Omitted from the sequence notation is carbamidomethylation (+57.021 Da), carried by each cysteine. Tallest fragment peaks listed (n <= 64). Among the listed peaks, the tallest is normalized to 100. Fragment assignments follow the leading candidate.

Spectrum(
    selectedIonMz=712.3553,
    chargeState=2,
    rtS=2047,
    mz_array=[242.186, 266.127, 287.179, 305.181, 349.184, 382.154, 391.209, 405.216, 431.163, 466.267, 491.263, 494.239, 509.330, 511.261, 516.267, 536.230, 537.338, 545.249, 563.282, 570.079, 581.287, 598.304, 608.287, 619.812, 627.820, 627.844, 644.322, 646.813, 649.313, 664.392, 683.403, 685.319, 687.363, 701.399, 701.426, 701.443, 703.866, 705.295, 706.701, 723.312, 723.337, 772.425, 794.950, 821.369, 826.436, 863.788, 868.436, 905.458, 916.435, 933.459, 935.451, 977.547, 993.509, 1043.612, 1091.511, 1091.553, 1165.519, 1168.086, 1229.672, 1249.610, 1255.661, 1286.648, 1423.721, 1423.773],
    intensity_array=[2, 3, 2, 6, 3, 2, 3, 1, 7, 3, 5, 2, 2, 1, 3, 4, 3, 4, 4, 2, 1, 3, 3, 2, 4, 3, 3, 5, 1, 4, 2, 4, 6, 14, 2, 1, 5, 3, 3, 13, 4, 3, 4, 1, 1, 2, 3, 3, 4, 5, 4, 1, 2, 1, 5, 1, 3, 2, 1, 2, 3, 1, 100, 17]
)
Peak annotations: 305.181 -> y3 | 491.263 -> y4 | 701.399 -> y6 | 1286.648 -> y12 | 266.127 -> b3 | 494.239 -> b5 | 608.287 -> b6 | 723.312 -> b7 | 933.459 -> b9 | 287.179 -> y3-H2O | 683.403 -> y6-H2O | 705.295 -> b7-H2O | 916.435 -> b9-NH3 | 905.458 -> a9
Matches:
1. HGADLNDPLWSAK (prob. 0.98)
Calculated mass: 1422.6892 Da
Error: +4.8 ppm
Explained intensity: 21%
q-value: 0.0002
Residues whose order the peaks leave open: G2-A3, D4-L5, P8-L9, S11-K13

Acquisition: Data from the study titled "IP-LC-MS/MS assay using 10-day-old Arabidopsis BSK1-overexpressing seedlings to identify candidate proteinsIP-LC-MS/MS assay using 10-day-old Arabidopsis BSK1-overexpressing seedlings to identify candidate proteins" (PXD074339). The analysed material came from Arabidopsis thaliana. Conditions of this sample: material: seedlings; time: 10 days; extract: anti-GFP immunoprecipitation. The protein sample was treated with trypsin for digestion. The instrument in this experiment was timsTOF Pro; ions were fragmented by CID.